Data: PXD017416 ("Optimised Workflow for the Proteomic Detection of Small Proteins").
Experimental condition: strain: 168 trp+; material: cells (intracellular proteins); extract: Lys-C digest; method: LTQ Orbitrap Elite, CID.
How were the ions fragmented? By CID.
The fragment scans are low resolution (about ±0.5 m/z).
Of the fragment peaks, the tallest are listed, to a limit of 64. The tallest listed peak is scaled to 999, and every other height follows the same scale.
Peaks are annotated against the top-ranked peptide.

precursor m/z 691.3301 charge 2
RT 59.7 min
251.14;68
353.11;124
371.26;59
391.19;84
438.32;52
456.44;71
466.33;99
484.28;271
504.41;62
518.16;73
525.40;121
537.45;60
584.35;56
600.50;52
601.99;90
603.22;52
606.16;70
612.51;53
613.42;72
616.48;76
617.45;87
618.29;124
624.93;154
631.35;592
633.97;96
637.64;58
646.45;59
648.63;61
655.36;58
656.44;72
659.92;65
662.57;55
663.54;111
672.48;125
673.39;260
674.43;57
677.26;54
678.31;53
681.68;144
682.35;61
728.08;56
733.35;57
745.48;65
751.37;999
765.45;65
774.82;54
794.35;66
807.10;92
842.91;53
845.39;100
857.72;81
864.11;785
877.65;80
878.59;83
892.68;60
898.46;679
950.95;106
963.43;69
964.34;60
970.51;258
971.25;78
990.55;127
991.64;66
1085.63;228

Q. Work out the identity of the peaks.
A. y4 525.40, y6 +PE 751.37, y7 +F 898.46, b3 +EQL 371.26, b4 +I 484.28, b5 +F 631.35, b8 +PEI 970.51, b9 +D 1085.63, y6-H2O 733.35, b3-H2O 353.11, b4-H2O 466.33, b5-H2O 613.42, p-H2O^2 682.35

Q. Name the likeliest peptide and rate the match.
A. EQLIFPEIDYD 99%